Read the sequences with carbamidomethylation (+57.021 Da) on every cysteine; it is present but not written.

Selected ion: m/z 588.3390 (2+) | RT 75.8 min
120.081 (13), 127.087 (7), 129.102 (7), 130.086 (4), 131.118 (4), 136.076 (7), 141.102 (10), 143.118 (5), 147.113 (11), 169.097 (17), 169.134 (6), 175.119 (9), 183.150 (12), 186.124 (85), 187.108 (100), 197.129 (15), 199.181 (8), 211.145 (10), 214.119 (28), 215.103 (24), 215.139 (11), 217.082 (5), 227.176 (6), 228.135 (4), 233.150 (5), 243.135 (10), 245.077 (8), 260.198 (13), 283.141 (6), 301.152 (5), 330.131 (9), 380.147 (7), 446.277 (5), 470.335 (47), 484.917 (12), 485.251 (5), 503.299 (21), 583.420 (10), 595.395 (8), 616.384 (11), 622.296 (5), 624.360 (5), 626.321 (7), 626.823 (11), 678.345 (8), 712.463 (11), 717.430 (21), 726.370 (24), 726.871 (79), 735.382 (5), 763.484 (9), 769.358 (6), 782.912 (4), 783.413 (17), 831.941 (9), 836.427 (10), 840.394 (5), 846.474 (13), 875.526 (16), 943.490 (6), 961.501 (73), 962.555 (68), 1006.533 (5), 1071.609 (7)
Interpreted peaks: 147.113 y1, 260.198 y2, 470.335 y4, 583.420 y5, 712.463 y6, 875.526 y7, 962.555 y8, 214.119 b2, 301.152 b3, 129.102 y1-H2O, 130.086 y1-NH3, 283.141 b3-H2O, 186.124 a2, 380.147 int. SYE, 136.076 Imm-Y
ID: NVSYEIPLLK
Probability correct: 99%
PTMs: none | Molecular formula: C55H90N12O16 | Precursor error: +3.1 ppm | Matched intensity: 32% | Bonds covered: 7 of 9 | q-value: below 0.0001 | Measured neutral mass: 1174.663 Da
Further peaks fit a co-eluting peptide: DVDETIGWIK/2 at m/z 588.30, with 215.103 b2, 330.131 b3, 446.277 y3, 503.299 y4, 616.384 y5, 717.430 y6, 846.474 y7, 961.501 y8

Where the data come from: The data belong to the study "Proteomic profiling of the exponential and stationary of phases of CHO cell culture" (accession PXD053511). Derived from Cricetulus griseus. The digestion used trypsin. MS2 spectra: HCD, acquired on Orbitrap Eclipse.